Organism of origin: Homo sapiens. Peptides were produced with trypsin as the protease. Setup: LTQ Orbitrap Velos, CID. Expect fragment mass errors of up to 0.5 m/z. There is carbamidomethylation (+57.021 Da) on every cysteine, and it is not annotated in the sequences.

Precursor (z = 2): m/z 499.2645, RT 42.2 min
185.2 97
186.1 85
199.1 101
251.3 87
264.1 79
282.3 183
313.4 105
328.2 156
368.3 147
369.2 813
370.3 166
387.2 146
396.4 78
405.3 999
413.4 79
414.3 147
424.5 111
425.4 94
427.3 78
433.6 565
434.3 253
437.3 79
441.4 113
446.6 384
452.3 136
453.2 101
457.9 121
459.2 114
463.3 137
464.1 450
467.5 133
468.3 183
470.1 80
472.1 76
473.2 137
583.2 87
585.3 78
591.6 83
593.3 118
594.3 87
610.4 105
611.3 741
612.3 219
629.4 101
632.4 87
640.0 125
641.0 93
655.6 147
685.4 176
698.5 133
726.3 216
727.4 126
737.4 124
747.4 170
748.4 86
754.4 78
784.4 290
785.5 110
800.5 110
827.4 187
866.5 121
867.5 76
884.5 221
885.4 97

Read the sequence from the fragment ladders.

A neutral mass of 996.514 Da follows from the precursor at m/z 499.2645 with charge 2+.

The y ladder begins at 19.018 (water plus a proton) and is read from the C-terminus:
y(n) 185.2: +166.2 = residues left unassigned
y(n) 282.3: +97.1 = P
y(n) 369.2: +86.9 = S
y(n) 611.3: +242.1 = tentatively E + L/I, or K/Q + N, order unknown
y(n) 726.3: +115.0 = D
y(n) 827.4: +101.1 = T
y(n) 884.5: +57.1 = G
From the last y ion up to MH+: 113.0 = L/I

The b series goes from the N-terminus, and its starting value is a proton (1.007):
b(n) 387.2: +386.2 = residues left unassigned
b(n) 629.4: +242.2 = tentatively E + L/I, or K/Q + N, order unknown
From the final b ion to the whole peptide (MH+ minus water): 350.1 = residues left unassigned

So far the sequence reads LGTD(242.2 Da)SP(166.2 Da), with masses in place of the unread parts. L = Leu or Ile.

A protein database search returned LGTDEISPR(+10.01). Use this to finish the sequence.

- EI: calculated 242.127, observed 242.2
- R(+10.01): calculated 166.109, observed 166.2
Peptide mass: 996.512 Da (calculated).

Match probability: 99%
Ions assigned:
- y7-H2O++, 405.3
- y3+, 369.2
- y5+, 611.3
- y8+, 884.5
- y5+ iso1, 612.3
- y6+, 726.3
- y7+, 827.4
- y2+, 282.3
- y3+ iso1, 370.3
- y7++, 414.3
- b4+, 387.2
- y6+ iso1, 727.4
- y8-H2O+, 866.5
- y5-H2O+, 593.3
- b6+, 629.4
- y1+, 185.2
- y8+ iso1, 885.4
- y2-H2O+, 264.1